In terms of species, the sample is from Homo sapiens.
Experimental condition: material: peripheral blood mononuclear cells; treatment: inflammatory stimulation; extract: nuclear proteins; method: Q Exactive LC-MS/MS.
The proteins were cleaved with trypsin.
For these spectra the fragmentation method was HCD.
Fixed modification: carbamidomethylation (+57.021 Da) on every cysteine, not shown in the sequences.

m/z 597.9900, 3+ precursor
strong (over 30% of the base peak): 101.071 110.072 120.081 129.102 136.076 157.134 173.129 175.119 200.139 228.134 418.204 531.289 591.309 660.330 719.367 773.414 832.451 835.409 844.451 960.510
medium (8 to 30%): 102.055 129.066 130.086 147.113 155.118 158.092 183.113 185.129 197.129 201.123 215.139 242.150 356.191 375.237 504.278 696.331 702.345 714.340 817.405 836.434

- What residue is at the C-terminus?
  Arginine [R].

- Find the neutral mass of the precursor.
  Neutral mass = 3 × (m/z − 1.00728) = 1790.948 Da.

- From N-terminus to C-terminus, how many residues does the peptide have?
  It has 15 residues.

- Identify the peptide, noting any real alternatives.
  KFIQACSIALELNER
Confidence: very likely

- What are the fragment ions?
  175.119: y1+ +R; 418.204: y3+ +NE; 531.289: y4+ +L; 660.330: y5+ +E; 773.414: y6+ +L; 844.451: y7+ +A; 702.345: y12++; 835.409: b7+; 158.092: y1-NH3+; 817.405: b7-H2O+; 101.071: immonium Q; 102.055: immonium E; 120.081: immonium F

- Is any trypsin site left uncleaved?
  Cleavage was missed after K1, for a total of 1.

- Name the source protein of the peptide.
  Dedicator of cytokinesis protein 11 (DOCK11, Q5JSL3), residues 1989 to 2003.

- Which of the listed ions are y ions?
  y1, y3, y4, y5, y6, y7 and y12.